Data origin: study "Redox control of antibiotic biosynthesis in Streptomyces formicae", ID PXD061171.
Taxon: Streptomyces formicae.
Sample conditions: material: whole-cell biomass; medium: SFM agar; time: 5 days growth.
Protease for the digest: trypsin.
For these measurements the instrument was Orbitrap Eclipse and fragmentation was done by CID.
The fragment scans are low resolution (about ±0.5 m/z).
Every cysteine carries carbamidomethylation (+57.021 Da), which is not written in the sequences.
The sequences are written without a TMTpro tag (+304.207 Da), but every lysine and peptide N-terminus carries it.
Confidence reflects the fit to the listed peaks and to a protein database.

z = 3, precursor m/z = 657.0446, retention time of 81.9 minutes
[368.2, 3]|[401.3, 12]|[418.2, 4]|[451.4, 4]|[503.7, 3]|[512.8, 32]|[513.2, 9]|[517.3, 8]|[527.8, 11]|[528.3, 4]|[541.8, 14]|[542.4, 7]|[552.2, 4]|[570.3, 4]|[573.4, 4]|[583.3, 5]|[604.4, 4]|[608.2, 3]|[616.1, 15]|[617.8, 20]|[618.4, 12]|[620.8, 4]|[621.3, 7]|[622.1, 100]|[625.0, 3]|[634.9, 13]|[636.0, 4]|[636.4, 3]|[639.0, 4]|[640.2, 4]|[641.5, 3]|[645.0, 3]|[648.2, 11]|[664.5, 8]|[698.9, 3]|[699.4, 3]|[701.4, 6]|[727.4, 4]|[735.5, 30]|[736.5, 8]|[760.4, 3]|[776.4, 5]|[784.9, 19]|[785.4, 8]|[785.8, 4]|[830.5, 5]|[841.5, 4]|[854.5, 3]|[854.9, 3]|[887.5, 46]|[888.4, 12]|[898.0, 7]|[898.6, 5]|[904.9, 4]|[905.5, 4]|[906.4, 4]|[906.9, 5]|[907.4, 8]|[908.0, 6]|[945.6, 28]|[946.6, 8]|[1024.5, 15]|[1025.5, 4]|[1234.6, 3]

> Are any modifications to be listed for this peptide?
No reportable modification.

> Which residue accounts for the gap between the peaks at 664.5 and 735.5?
Observed 71.0, residue mass 71.0, matched to alanine (A).

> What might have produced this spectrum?
IVFAPLHGEQGDILR
Confidence: 99%
Runners-up: none in contention

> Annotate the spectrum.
{"y3": 401.3, "y5": 573.4, "y6": 701.4, "y7": 830.5, "y8": 887.5, "y9": 1024.5, "y9 2+": 512.8, "y11": 1234.6, "y11 2+": 617.8, "b1": 418.2, "b3": 664.5, "b4": 735.5, "b6": 945.6, "b7 2+": 541.8, "b9 2+": 634.9, "b10 2+": 698.9, "b12 2+": 784.9, "b13 2+": 841.5, "a3": 636.4, "b4 13C": 736.5, "y8 13C": 888.4, "b6 13C": 946.6, "y9 13C": 1025.5}

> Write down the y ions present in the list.
y3, y5, y6, y7, y8, y9 and y11.

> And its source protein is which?
Transcriptional regulator, TetR family (KY5_0334c, A0A291Q187), residues 126 to 140.